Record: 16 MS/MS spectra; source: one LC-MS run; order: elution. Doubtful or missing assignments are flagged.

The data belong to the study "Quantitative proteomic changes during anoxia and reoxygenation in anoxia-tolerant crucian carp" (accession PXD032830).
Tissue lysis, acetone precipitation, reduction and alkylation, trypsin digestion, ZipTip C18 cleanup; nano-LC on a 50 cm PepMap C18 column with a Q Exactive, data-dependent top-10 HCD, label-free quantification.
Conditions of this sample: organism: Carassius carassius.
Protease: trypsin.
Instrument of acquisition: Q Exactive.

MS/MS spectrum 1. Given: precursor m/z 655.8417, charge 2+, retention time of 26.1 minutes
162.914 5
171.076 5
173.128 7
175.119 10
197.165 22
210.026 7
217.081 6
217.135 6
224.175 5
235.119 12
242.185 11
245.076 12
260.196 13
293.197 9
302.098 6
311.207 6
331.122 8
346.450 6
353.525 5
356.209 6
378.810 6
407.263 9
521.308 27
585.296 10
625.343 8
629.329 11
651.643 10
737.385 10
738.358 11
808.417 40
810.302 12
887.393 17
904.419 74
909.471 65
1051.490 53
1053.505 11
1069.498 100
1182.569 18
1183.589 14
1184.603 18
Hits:
- KLC(+57.02)TASENFIK | 0.99
Intensity explained: 66%
Bonds covered: 8 of 10
Peak identities:
162.914 5 unknown
171.076 5 unknown
173.128 7 unknown
175.119 10 unknown
197.165 22 unknown
210.026 7 unknown
217.081 6 internal SE
217.135 6 unknown
224.175 5 b2-H2O
235.119 12 unknown
242.185 11 b2
245.076 12 unknown
260.196 13 y2
293.197 9 unknown
302.098 6 unknown
311.207 6 unknown
331.122 8 internal SEN
346.450 6 unknown
353.525 5 unknown
356.209 6 unknown
378.810 6 unknown
407.263 9 y3
521.308 27 y4
585.296 10 unknown
625.343 8 unknown
629.329 11 unknown
651.643 10 unknown
737.385 10 y6
738.358 11 unknown
808.417 40 y7
810.302 12 unknown
887.393 17 b8-NH3
904.419 74 b8
909.471 65 y8
1051.490 53 b9
1053.505 11 unknown
1069.498 100 y9
1182.569 18 y10
1183.589 14 unknown
1184.603 18 unknown

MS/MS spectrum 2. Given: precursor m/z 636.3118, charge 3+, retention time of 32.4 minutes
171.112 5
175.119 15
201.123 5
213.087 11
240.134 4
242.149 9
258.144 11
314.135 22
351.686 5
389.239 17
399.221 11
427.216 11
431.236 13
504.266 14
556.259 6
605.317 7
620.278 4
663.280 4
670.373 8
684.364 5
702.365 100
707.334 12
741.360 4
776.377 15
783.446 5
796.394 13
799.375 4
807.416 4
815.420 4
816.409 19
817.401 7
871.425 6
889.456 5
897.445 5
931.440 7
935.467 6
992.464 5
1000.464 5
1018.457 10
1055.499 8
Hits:
- LKSSTSDGLSDNPTDLEK | 0.90
Intensity explained: 62%
Bonds covered: 8 of 17
Peak identities:
171.112 5 internal GL
175.119 15 unknown
201.123 5 internal LS
213.087 11 unknown
240.134 4 unknown
242.149 9 unknown
258.144 11 y2-H2O
314.135 22 internal PTD
351.686 5 y6^2
389.239 17 y3
399.221 11 b4-NH3
427.216 11 internal PTDL
431.236 13 unknown
504.266 14 y4
556.259 6 internal PTDLE
605.317 7 y5
620.278 4 unknown
663.280 4 unknown
670.373 8 unknown
684.364 5 unknown
702.365 100 y6
707.334 12 unknown
741.360 4 unknown
776.377 15 b8
783.446 5 unknown
796.394 13 unknown
799.375 4 y7-NH3
807.416 4 unknown
815.420 4 unknown
816.409 19 y7
817.401 7 unknown
871.425 6 unknown
889.456 5 b9
897.445 5 unknown
931.440 7 y8
935.467 6 unknown
992.464 5 unknown
1000.464 5 y9-H2O
1018.457 10 unknown
1055.499 8 unknown

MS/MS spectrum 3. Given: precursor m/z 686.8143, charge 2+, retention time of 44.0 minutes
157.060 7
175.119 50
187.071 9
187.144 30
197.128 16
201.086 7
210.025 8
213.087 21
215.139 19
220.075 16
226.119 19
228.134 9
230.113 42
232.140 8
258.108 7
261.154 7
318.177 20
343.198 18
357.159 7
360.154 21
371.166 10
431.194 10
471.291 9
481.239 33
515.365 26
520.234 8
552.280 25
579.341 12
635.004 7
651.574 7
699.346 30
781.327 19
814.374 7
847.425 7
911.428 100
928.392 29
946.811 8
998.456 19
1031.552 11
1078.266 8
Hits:
- LTC(+57.02)SPDFAYGNK | 0.99
Intensity explained: 50%
Bonds covered: 9 of 11
Peak identities:
157.060 7 unknown
175.119 50 unknown
187.071 9 unknown
187.144 30 a2
197.128 16 b2-H2O
201.086 7 unknown
210.025 8 unknown
213.087 21 internal PD
215.139 19 b2
220.075 16 unknown
226.119 19 unknown
228.134 9 unknown
230.113 42 unknown
232.140 8 unknown
258.108 7 unknown
261.154 7 y2
318.177 20 y3
343.198 18 unknown
357.159 7 b3-H2O
360.154 21 internal PDF
371.166 10 unknown
431.194 10 internal PDFA
471.291 9 unknown
481.239 33 y4
515.365 26 unknown
520.234 8 unknown
552.280 25 y5
579.341 12 unknown
635.004 7 unknown
651.574 7 unknown
699.346 30 y6
781.327 19 unknown
814.374 7 y7
847.425 7 unknown
911.428 100 y8
928.392 29 unknown
946.811 8 unknown
998.456 19 y9
1031.552 11 unknown
1078.266 8 unknown

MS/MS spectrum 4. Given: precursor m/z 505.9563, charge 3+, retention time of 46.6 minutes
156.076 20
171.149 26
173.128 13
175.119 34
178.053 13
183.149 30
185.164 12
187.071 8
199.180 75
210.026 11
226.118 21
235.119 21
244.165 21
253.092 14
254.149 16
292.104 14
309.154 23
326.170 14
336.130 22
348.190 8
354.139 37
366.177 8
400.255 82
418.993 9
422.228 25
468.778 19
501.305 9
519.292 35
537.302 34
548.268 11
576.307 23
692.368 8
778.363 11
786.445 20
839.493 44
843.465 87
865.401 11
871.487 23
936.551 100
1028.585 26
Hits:
- LITDHPPQLTPGVK | 0.90
Intensity explained: 42%
Bonds covered: 5 of 13
Peak identities:
156.076 20 unknown
171.149 26 unknown
173.128 13 unknown
175.119 34 unknown
178.053 13 unknown
183.149 30 unknown
185.164 12 unknown
187.071 8 unknown
199.180 75 a2
210.026 11 unknown
226.118 21 unknown
235.119 21 unknown
244.165 21 unknown
253.092 14 unknown
254.149 16 internal PGV
292.104 14 unknown
309.154 23 unknown
326.170 14 unknown
336.130 22 internal TDH-H2O
348.190 8 unknown
354.139 37 internal TDH
366.177 8 unknown
400.255 82 y4
418.993 9 unknown
422.228 25 unknown
468.778 19 y9^2
501.305 9 y5
519.292 35 unknown
537.302 34 y10^2
548.268 11 unknown
576.307 23 unknown
692.368 8 unknown
778.363 11 unknown
786.445 20 unknown
839.493 44 y8
843.465 87 unknown
865.401 11 unknown
871.487 23 unknown
936.551 100 y9
1028.585 26 unknown

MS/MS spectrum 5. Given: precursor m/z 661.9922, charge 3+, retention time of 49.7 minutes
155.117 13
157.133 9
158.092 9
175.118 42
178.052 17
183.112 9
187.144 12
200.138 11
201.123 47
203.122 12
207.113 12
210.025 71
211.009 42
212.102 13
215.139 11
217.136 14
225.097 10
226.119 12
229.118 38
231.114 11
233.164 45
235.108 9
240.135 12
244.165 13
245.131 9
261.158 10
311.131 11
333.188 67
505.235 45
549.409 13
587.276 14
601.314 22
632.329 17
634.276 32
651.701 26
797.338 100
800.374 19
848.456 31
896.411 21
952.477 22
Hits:
- VEEPSKYGVVVYEGDTGR | 0.90
Intensity explained: 42%
Bonds covered: 7 of 17
Peak identities:
155.117 13 unknown
157.133 9 unknown
158.092 9 y1-NH3
175.118 42 y1
178.052 17 unknown
183.112 9 unknown
187.144 12 unknown
200.138 11 unknown
201.123 47 a2
203.122 12 unknown
207.113 12 unknown
210.025 71 unknown
211.009 42 unknown
212.102 13 unknown
215.139 11 unknown
217.136 14 unknown
225.097 10 unknown
226.119 12 unknown
229.118 38 b2
231.114 11 unknown
233.164 45 unknown
235.108 9 unknown
240.135 12 unknown
244.165 13 unknown
245.131 9 unknown
261.158 10 unknown
311.131 11 unknown
333.188 67 y3
505.235 45 y5
549.409 13 unknown
587.276 14 unknown
601.314 22 unknown
632.329 17 unknown
634.276 32 y6
651.701 26 unknown
797.338 100 y7
800.374 19 unknown
848.456 31 unknown
896.411 21 y8
952.477 22 unknown

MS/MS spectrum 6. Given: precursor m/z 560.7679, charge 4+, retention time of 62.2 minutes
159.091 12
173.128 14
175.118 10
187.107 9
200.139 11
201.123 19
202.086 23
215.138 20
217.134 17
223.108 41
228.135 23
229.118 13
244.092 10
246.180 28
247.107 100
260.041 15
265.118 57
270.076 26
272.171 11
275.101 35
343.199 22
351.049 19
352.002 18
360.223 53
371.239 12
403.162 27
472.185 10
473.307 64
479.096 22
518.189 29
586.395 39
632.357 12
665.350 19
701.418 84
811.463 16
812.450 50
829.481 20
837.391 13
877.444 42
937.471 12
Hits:
- SYSLNITIGAMDHGDAQGHPR | 0.60
Peak identities:
159.091 12 unknown
173.128 14 unknown
175.118 10 y1
187.107 9 unknown
200.139 11 unknown
201.123 19 unknown
202.086 23 unknown
215.138 20 unknown
217.134 17 unknown
223.108 41 a2
228.135 23 unknown
229.118 13 unknown
244.092 10 unknown
246.180 28 unknown
247.107 100 unknown
260.041 15 unknown
265.118 57 unknown
270.076 26 unknown
272.171 11 y2
275.101 35 unknown
343.199 22 unknown
351.049 19 unknown
352.002 18 unknown
360.223 53 unknown
371.239 12 unknown
403.162 27 unknown
472.185 10 unknown
473.307 64 unknown
479.096 22 unknown
518.189 29 unknown
586.395 39 unknown
632.357 12 unknown
665.350 19 y6
701.418 84 unknown
811.463 16 unknown
812.450 50 unknown
829.481 20 unknown
837.391 13 y8
877.444 42 unknown
937.471 12 unknown

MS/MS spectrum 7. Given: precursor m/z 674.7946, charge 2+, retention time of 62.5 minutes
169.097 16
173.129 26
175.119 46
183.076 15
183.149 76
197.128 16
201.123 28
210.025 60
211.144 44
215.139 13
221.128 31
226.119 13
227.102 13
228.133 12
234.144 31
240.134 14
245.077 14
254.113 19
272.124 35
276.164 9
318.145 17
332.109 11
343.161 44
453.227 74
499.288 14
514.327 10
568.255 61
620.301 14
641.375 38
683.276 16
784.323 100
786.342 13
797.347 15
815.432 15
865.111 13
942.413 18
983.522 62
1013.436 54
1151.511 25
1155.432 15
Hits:
- STFTQTDDMFR | 0.99
Intensity explained: 33%
Bonds covered: 6 of 10
Peak identities:
169.097 16 unknown
173.129 26 unknown
175.119 46 y1
183.076 15 unknown
183.149 76 unknown
197.128 16 unknown
201.123 28 unknown
210.025 60 unknown
211.144 44 unknown
215.139 13 unknown
221.128 31 unknown
226.119 13 unknown
227.102 13 unknown
228.133 12 unknown
234.144 31 unknown
240.134 14 unknown
245.077 14 unknown
254.113 19 unknown
272.124 35 unknown
276.164 9 unknown
318.145 17 b3-H2O
332.109 11 internal TDD
343.161 44 unknown
453.227 74 y3
499.288 14 unknown
514.327 10 unknown
568.255 61 y4
620.301 14 unknown
641.375 38 unknown
683.276 16 y5
784.323 100 y6
786.342 13 unknown
797.347 15 unknown
815.432 15 unknown
865.111 13 unknown
942.413 18 unknown
983.522 62 unknown
1013.436 54 y8
1151.511 25 unknown
1155.432 15 unknown

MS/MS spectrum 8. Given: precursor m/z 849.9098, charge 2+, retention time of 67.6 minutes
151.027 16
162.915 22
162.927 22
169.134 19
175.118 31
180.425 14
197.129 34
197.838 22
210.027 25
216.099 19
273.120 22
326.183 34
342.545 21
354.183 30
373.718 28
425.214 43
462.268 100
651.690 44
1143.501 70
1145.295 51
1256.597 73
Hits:
- GTGGVALGMYNTDSSIR | 0.90
Intensity explained: 48%
Bonds covered: 6 of 16
Peak identities:
151.027 16 unknown
162.915 22 unknown
162.927 22 unknown
169.134 19 unknown
175.118 31 y1
180.425 14 unknown
197.129 34 unknown
197.838 22 unknown
210.027 25 unknown
216.099 19 b3
273.120 22 b4
326.183 34 unknown
342.545 21 unknown
354.183 30 unknown
373.718 28 unknown
425.214 43 b6-H2O
462.268 100 y4
651.690 44 unknown
1143.501 70 y10
1145.295 51 unknown
1256.597 73 y11

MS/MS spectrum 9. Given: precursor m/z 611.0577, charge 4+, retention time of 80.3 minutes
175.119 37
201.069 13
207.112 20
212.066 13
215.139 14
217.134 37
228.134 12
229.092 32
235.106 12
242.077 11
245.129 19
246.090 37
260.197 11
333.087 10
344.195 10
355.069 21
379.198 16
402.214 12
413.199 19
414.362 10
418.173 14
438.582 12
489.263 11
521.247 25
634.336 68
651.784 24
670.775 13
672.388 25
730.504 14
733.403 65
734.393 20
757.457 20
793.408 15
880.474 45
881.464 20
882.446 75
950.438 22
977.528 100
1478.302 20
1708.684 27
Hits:
- MNLGVGAYRDDSGKPFVLSC(+57.02)VR | 0.90
Intensity explained: 41%
Bonds covered: 7 of 21
Peak identities:
175.119 37 y1
201.069 13 unknown
207.112 20 unknown
212.066 13 unknown
215.139 14 unknown
217.134 37 unknown
228.134 12 internal VGA
229.092 32 unknown
235.106 12 unknown
242.077 11 unknown
245.129 19 unknown
246.090 37 b2
260.197 11 unknown
333.087 10 unknown
344.195 10 internal PFV
355.069 21 unknown
379.198 16 unknown
402.214 12 unknown
413.199 19 unknown
414.362 10 unknown
418.173 14 unknown
438.582 12 unknown
489.263 11 y8^2
521.247 25 y4
634.336 68 y5
651.784 24 unknown
670.775 13 unknown
672.388 25 unknown
730.504 14 unknown
733.403 65 y6
734.393 20 unknown
757.457 20 unknown
793.408 15 unknown
880.474 45 y7
881.464 20 unknown
882.446 75 unknown
950.438 22 unknown
977.528 100 y8
1478.302 20 unknown
1708.684 27 unknown

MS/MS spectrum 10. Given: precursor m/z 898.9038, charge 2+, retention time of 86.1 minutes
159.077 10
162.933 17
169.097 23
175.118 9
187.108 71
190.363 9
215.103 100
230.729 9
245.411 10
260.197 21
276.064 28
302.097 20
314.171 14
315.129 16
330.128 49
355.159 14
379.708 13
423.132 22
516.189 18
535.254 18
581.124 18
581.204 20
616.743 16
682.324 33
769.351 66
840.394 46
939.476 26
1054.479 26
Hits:
- VDVDDAQDVASFC(+57.02)DIK | 0.99
Intensity explained: 73%
Bonds covered: 8 of 15
Peak identities:
159.077 10 internal AS
162.933 17 unknown
169.097 23 unknown
175.118 9 unknown
187.108 71 a2
190.363 9 unknown
215.103 100 b2
230.729 9 unknown
245.411 10 unknown
260.197 21 y2
276.064 28 internal C(+57.02)D
302.097 20 internal DDA
314.171 14 b3
315.129 16 internal DAQ
330.128 49 internal DVD
355.159 14 unknown
379.708 13 unknown
423.132 22 internal FC(+57.02)D
516.189 18 unknown
535.254 18 y4
581.124 18 unknown
581.204 20 unknown
616.743 16 unknown
682.324 33 y5
769.351 66 y6
840.394 46 y7
939.476 26 unknown
1054.479 26 y9

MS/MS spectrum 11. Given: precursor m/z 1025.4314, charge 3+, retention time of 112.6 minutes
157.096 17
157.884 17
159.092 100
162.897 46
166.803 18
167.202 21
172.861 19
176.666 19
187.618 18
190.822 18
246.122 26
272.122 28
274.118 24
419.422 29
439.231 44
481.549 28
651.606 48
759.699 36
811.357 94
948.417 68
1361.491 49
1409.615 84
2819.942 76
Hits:
- TTSWADETDDLESDVSTSWHGAEDTYR | 0.60
Peak identities:
157.096 17 unknown
157.884 17 unknown
159.092 100 imm(W)
162.897 46 unknown
166.803 18 unknown
167.202 21 unknown
172.861 19 unknown
176.666 19 unknown
187.618 18 unknown
190.822 18 unknown
246.122 26 internal SW-CO
272.122 28 b3-H2O
274.118 24 internal SW
419.422 29 unknown
439.231 44 y3
481.549 28 unknown
651.606 48 unknown
759.699 36 unknown
811.357 94 y7
948.417 68 y8
1361.491 49 unknown
1409.615 84 y12
2819.942 76 unknown

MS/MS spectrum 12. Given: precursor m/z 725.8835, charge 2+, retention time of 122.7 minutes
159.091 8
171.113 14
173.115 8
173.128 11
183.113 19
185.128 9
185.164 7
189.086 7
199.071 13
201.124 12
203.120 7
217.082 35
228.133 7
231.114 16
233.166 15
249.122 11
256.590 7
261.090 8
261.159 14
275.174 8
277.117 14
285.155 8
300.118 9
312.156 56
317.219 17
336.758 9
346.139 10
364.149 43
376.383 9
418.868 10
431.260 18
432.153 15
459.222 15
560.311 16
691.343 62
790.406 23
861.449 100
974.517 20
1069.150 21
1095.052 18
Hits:
- ISEFLAVMENGLK | 0.99
Intensity explained: 83%
Bonds covered: 8 of 12
Peak identities:
159.091 8 unknown
171.113 14 internal AV
173.115 8 unknown
173.128 11 a2
183.113 19 b2-H2O
185.128 9 internal LA
185.164 7 unknown
189.086 7 internal SE-CO
199.071 13 internal SE-H2O
201.124 12 b2
203.120 7 internal VM-CO
217.082 35 internal SE
228.133 7 unknown
231.114 16 internal VM
233.166 15 internal FL-CO
249.122 11 internal EF-CO
256.590 7 unknown
261.090 8 internal ME
261.159 14 internal FL
275.174 8 unknown
277.117 14 internal EF
285.155 8 internal NGL
300.118 9 unknown
312.156 56 b3-H2O
317.219 17 y3
336.758 9 unknown
346.139 10 internal SEF-H2O
364.149 43 internal SEF
376.383 9 unknown
418.868 10 unknown
431.260 18 y4
432.153 15 internal MENG
459.222 15 b4-H2O
560.311 16 y5
691.343 62 y6
790.406 23 y7
861.449 100 y8
974.517 20 y9
1069.150 21 unknown
1095.052 18 unknown

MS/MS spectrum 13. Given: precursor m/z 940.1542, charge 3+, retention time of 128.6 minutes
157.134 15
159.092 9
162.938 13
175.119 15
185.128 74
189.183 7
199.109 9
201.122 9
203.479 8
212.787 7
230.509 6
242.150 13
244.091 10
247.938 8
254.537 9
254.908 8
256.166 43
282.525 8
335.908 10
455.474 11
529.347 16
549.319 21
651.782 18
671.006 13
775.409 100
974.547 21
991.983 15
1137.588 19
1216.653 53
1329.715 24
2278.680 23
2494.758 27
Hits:
- IAALQSFADQLISADHYAKPEIFNR | 0.90
Intensity explained: 50%
Bonds covered: 6 of 24
Peak identities:
157.134 15 a2
159.092 9 unknown
162.938 13 unknown
175.119 15 y1
185.128 74 b2
189.183 7 unknown
199.109 9 unknown
201.122 9 internal IS
203.479 8 unknown
212.787 7 unknown
230.509 6 unknown
242.150 13 internal LQ
244.091 10 internal DQ
247.938 8 unknown
254.537 9 unknown
254.908 8 unknown
256.166 43 b3
282.525 8 unknown
335.908 10 unknown
455.474 11 unknown
529.347 16 unknown
549.319 21 y4
651.782 18 unknown
671.006 13 unknown
775.409 100 y6
974.547 21 y8
991.983 15 unknown
1137.588 19 unknown
1216.653 53 unknown
1329.715 24 unknown
2278.680 23 unknown
2494.758 27 unknown

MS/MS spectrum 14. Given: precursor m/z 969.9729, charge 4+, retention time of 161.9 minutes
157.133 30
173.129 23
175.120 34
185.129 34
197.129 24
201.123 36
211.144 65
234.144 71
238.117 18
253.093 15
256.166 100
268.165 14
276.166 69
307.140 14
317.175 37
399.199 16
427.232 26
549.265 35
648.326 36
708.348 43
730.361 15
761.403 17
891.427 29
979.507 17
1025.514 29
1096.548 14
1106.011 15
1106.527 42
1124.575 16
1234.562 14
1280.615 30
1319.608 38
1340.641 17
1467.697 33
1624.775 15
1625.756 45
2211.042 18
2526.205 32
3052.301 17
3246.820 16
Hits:
- AALAGGTTMIIDHVVSEPGTSLMSAFNQWREWADSK | 0.60
Peak identities:
157.133 30 unknown
173.129 23 unknown
175.120 34 unknown
185.129 34 unknown
197.129 24 unknown
201.123 36 unknown
211.144 65 unknown
234.144 71 y2
238.117 18 unknown
253.093 15 unknown
256.166 100 b3
268.165 14 unknown
276.166 69 unknown
307.140 14 unknown
317.175 37 unknown
399.199 16 unknown
427.232 26 unknown
549.265 35 unknown
648.326 36 unknown
708.348 43 unknown
730.361 15 unknown
761.403 17 unknown
891.427 29 y7
979.507 17 unknown
1025.514 29 unknown
1096.548 14 unknown
1106.011 15 y19^2
1106.527 42 unknown
1124.575 16 unknown
1234.562 14 unknown
1280.615 30 unknown
1319.608 38 y10
1340.641 17 unknown
1467.697 33 unknown
1624.775 15 y13
1625.756 45 unknown
2211.042 18 y19
2526.205 32 y22
3052.301 17 unknown
3246.820 16 unknown

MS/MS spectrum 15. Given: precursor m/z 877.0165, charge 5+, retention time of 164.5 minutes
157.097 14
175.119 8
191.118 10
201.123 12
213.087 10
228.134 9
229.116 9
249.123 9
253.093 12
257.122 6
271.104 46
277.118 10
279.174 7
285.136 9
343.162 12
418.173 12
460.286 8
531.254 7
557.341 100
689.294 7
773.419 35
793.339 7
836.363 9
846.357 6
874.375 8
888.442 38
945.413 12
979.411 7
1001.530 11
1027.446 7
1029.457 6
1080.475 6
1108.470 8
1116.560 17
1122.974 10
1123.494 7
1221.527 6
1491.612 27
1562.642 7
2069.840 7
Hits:
- VQDMGSAFIQTQQLNAAMADTFLEHMC(+57.02)LLDIDSEPTIAR | 0.90
Intensity explained: 48%
Bonds covered: 11 of 38
Peak identities:
157.097 14 unknown
175.119 8 y1
191.118 10 unknown
201.123 12 unknown
213.087 10 unknown
228.134 9 b2
229.116 9 unknown
249.123 9 internal TF
253.093 12 unknown
257.122 6 unknown
271.104 46 unknown
277.118 10 unknown
279.174 7 y5^2
285.136 9 unknown
343.162 12 b3
418.173 12 unknown
460.286 8 y4
531.254 7 unknown
557.341 100 y5
689.294 7 b7
773.419 35 y7
793.339 7 unknown
836.363 9 b8
846.357 6 unknown
874.375 8 unknown
888.442 38 y8
945.413 12 unknown
979.411 7 unknown
1001.530 11 y9
1027.446 7 unknown
1029.457 6 unknown
1080.475 6 unknown
1108.470 8 unknown
1116.560 17 y10
1122.974 10 unknown
1123.494 7 unknown
1221.527 6 unknown
1491.612 27 unknown
1562.642 7 unknown
2069.840 7 unknown

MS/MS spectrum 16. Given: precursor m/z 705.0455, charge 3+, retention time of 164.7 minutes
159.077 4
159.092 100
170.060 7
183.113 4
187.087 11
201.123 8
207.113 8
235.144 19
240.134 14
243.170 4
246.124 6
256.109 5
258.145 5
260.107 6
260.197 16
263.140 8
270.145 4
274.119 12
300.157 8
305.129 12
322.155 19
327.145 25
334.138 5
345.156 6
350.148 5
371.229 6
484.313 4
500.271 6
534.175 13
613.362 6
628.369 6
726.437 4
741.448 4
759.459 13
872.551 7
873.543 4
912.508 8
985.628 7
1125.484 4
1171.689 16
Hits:
- ASWYVTSFGELLKELEKI | 0.90
Intensity explained: 80%
Bonds covered: 7 of 17
Peak identities:
159.077 4 b2
159.092 100 imm(W)
170.060 7 unknown
183.113 4 internal VT-H2O
187.087 11 unknown
201.123 8 internal VT
207.113 8 unknown
235.144 19 internal YV-CO
240.134 14 internal KE-H2O
243.170 4 y2-NH3
246.124 6 internal SW-CO
256.109 5 internal SW-H2O
258.145 5 internal KE
260.107 6 unknown
260.197 16 y2
263.140 8 internal YV
270.145 4 unknown
274.119 12 internal SW
300.157 8 internal GEL
305.129 12 unknown
322.155 19 internal WY-CO
327.145 25 b3-H2O
334.138 5 internal FGE
345.156 6 b3
350.148 5 internal WY
371.229 6 y3-H2O
484.313 4 y4-H2O
500.271 6 internal KELE
534.175 13 unknown
613.362 6 y5-H2O
628.369 6 unknown
726.437 4 unknown
741.448 4 y6-H2O
759.459 13 y6
872.551 7 y7
873.543 4 unknown
912.508 8 unknown
985.628 7 y8
1125.484 4 unknown
1171.689 16 y10